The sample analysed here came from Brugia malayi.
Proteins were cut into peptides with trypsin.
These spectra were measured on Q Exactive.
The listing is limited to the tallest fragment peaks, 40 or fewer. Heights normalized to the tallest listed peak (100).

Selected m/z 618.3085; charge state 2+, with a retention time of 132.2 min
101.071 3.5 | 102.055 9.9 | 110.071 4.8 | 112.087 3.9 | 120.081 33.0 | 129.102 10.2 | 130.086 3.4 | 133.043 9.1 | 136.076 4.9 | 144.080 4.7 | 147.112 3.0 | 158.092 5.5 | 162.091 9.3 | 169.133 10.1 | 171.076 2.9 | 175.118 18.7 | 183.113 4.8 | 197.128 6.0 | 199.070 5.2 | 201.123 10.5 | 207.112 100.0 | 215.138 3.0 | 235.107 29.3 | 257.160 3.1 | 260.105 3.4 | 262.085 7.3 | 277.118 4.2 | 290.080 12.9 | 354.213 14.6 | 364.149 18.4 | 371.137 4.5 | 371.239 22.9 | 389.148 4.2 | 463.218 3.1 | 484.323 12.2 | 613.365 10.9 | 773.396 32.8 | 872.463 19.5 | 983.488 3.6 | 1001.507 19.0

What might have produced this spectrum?
1) SFEVC(cam)ELPVR [0.99]

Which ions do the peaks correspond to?
102.055: Imm-E; 112.087: Imm-R-NH3; 120.081: Imm-F; 133.043: Imm-C(cam); 158.092: y1-NH3; 169.133: int. PV-CO; 175.118: y1; 197.128: int. PV; 207.112: a2; 235.107: b2; 257.160: y2-NH3; 260.105: int. VC(cam); 262.085: int. C(cam)E-CO; 277.118: int. FE; 290.080: int. C(cam)E; 354.213: y3-NH3; 364.149: b3; 371.137: int. EVC(cam)-H2O; 371.239: y3; 389.148: int. EVC(cam); 463.218: b4; 484.323: y4; 613.365: y5; 773.396: y6; 872.463: y7; 983.488: y8-H2O; 1001.507: y8

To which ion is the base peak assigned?
What appears at m/z 207.112 is a2, namely the first 2 residues (SF), charge 1+, minus CO.

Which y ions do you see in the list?
y1, y3, y4, y5, y6, y7 and y8.

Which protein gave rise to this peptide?
Beta'-coat protein (Bma-copb-2, A0A0H5SR49), residues 52 to 61.

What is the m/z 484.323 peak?
The signal at m/z 484.323 corresponds to y4, namely the last 4 residues (LPVR), charge 1+.